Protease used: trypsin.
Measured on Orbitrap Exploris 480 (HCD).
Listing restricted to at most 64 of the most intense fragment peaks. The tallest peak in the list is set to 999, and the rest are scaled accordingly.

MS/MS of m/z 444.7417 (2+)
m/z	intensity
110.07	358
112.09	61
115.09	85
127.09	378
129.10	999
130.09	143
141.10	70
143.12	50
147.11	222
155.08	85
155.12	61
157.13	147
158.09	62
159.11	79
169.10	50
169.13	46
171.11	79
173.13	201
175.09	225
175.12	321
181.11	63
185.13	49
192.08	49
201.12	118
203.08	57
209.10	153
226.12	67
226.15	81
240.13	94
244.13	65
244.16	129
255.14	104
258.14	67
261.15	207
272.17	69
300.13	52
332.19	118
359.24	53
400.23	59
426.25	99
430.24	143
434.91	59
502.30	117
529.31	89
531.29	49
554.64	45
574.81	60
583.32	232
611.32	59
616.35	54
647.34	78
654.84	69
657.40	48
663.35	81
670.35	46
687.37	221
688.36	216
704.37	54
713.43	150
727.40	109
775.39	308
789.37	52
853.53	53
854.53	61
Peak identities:
  147.11 y1
  261.15 y2
  332.19 y3
  502.30 y5
  688.36 y7
  775.39 y8
  201.12 b2
  258.14 b3
  129.10 y1-H2O
  130.09 y1-NH3
  244.13 y2-NH3
  670.35 y7-H2O
  240.13 b3-H2O
  173.13 a2
Proposed peptide: LSGEGLANK 99%
Mods: none; Calculated monoisotopic mass: 887.4712 Da; Intensity explained: 37%; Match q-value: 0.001; Neutral mass: 887.469 Da